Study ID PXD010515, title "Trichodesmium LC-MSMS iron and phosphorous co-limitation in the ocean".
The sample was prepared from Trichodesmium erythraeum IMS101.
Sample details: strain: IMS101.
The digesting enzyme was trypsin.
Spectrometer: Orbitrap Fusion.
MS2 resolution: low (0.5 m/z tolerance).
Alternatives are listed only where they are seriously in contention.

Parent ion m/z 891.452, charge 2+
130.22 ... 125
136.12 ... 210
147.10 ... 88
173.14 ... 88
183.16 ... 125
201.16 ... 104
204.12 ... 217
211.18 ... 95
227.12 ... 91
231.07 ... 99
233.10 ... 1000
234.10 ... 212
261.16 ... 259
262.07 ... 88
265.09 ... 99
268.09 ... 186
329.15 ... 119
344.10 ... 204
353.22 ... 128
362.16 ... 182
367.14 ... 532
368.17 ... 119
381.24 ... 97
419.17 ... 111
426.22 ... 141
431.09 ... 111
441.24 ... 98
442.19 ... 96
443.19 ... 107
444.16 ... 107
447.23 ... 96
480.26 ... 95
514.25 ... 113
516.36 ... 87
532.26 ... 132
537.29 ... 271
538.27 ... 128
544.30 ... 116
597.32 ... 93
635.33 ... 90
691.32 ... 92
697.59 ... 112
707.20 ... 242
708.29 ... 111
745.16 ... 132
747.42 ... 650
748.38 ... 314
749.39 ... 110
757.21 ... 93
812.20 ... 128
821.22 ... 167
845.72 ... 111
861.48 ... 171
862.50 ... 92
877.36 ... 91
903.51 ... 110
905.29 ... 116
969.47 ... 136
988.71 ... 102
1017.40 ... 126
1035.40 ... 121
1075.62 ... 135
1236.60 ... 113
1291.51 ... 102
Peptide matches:
1. PYTETDLTNPLGIYGK (prob. 99%)
Modifications: none
Chemical formula: C81H124N18O27
Calculated monoisotopic mass: 1780.8883 Da
Matched intensity: 52%
Cleavages seen: 10 of 15
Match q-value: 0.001
Protein match: dTDP-4-dehydrorhamnose reductase (Tery_1344, Q116B5)
Residues: 111-126
Neutral mass: 1780.889 Da
Identified fragments: 136.12 Imm-Y | 147.10 y1 | 204.12 y2 | 233.10 a2 | 261.16 b2 | 344.10 b3-H2O | 362.16 b3 | 367.14 y3 | 368.17 y3 isotope | 480.26 y4 | 537.29 y5 | 538.27 y5 isotope | 707.20 b6 | 708.29 b6 isotope | 747.42 y7 | 748.38 y7 isotope | 861.48 y8 | 862.50 y8 isotope | 1017.40 b9-H2O | 1035.40 b9 | 1075.62 y10